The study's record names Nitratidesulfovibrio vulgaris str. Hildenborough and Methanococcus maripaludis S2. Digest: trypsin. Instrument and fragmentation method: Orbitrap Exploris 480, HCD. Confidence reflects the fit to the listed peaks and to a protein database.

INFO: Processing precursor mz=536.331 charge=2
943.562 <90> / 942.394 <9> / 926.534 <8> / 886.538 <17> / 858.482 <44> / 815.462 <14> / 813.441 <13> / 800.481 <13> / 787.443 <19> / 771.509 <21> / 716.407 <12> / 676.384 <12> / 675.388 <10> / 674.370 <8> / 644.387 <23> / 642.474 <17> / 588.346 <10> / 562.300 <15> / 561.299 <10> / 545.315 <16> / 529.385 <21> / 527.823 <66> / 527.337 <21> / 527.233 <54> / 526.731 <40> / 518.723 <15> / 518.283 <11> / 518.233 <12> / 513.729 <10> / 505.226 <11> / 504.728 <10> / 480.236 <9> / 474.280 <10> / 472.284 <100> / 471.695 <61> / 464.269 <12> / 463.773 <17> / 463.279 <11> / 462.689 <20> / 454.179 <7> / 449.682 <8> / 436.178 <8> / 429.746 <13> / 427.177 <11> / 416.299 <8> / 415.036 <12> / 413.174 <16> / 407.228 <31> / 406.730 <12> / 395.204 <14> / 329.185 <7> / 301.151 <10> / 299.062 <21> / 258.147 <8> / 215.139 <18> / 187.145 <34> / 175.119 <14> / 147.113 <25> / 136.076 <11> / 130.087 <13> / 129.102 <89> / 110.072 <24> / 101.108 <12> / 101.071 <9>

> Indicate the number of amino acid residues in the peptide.
Length: 9 residues.

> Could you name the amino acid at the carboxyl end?
It is lysine (K).

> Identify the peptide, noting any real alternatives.
KGDEIILRK
Estimated confidence: near certain
Not ruled out: none close

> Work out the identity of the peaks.
147.113 (y1+ +K) | 416.299 (y3+ +LR) | 529.385 (y4+ +I) | 642.474 (y5+ +I) | 771.509 (y6+ +E) | 886.538 (y7+ +D) | 943.562 (y8+ +G) | 472.284 (y8++) | 301.151 (b3+ +KGD) | 463.279 (b8++) | 129.102 (y1-H2O+) | 130.087 (y1-NH3+) | 926.534 (y8-NH3+) | 463.773 (y8-NH3++) | 413.174 (b4-NH3+) | 101.108 (a1+) | 527.823 (parent-NH3++)

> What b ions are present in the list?
b3 and b8.

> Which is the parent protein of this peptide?
Bifunctional NADP phosphatase/NAD kinase (MMP1489, Q6LX63, Methanococcus maripaludis), residues 535 to 543.

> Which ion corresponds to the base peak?
Ion: y8++. m/z: 472.284. Corresponds to the last 8 residues (GDEIILRK), charge 2+.